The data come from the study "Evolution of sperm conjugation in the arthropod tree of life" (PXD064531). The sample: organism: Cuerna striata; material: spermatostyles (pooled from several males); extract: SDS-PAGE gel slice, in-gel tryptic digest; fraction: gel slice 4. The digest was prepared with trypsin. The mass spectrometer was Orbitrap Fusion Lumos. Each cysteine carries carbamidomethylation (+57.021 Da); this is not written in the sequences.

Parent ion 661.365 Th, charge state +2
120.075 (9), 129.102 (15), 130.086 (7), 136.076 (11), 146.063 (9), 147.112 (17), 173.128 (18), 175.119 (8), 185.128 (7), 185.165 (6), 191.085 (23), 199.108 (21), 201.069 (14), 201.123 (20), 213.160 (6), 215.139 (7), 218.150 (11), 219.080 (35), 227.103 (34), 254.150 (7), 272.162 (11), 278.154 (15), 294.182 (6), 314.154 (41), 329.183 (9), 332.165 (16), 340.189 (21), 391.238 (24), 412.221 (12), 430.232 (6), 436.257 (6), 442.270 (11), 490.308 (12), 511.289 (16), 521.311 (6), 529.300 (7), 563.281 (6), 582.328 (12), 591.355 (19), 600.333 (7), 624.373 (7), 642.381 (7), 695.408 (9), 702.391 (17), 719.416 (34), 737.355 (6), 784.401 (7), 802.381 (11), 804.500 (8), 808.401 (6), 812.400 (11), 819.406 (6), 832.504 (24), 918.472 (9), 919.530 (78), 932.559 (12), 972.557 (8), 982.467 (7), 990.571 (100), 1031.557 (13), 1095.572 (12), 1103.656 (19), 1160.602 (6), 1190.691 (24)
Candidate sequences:
1) MSIASIQTVLMK | firm, 99%
Molecular formula: C57H104N14O17S2
Intensity explained: 65%
From protein: Major facilitator superfamily (MFS) profile domain-containing protein (g.5120, A0A1B6H4Q3)
Location: 82-93
Observed mass: 1320.715 Da
Order not shown by the fragments: none
Ions assigned:
129.102  y1-H2O
130.086  y1-NH3
147.112  y1
173.128  int SI-CO
185.128  int IA
185.165  int VL-CO
191.085  a2
201.069  b2-H2O
201.123  int SI
213.160  int VL
219.080  b2
254.150  int SIA-H2O
272.162  int SIA
278.154  y2
314.154  b3-H2O
329.183  int SIQ
332.165  b3
391.238  y3
430.232  int SIQT
442.270  int IQTV
490.308  y4
591.355  y5
702.391  y6-NH3
719.416  y6
832.504  y7
919.530  y8
972.557  y9-H2O
990.571  y9
1103.656  y10
1190.691  y11